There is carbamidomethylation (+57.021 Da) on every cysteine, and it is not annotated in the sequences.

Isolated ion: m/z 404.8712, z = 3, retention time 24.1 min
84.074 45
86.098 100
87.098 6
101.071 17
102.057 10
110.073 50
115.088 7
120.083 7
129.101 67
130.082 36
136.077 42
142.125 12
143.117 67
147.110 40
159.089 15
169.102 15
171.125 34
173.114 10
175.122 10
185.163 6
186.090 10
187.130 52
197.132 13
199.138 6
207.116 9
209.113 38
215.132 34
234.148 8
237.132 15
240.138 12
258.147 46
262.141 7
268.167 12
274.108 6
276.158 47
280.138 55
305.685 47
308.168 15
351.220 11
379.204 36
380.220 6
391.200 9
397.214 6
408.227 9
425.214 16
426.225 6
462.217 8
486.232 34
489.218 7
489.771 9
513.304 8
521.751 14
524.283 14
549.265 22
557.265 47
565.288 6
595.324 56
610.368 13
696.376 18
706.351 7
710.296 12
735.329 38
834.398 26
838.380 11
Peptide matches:
1) VAAHVWSADEK (confidence 0.99)
Mods: none | Molecular formula: C54H81N15O17 | Cleavages seen: 8 of 10 | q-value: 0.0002 | From protein: Aldose 1-epimerase (galM, P0A9C3) | Position in protein: 259-269 | Organism: Escherichia coli | Measured neutral mass: 1211.592 Da | Order not fixed by the main ion series: W6-S7, A8-D9
Peak identities:
a2 143.12
y1-H2O 129.10
internal AAH 280.14
H immonium 110.07
y2 276.16
y10 2+ 557.27
y2-H2O 258.15
y1 147.11
y6 735.33
b4 379.20
y8 2+ 486.23
y7 834.40
W immonium 159.09
internal AHV 308.17
y9 2+ 521.75
y4 462.22

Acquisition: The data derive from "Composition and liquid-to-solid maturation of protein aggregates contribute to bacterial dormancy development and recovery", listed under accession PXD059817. Source species: Escherichia coli. The sample: material: cells; extract: insoluble protein aggregates (detergent-washed pellet). Proteolytic enzyme: trypsin. For these measurements the instrument was Q Exactive HF.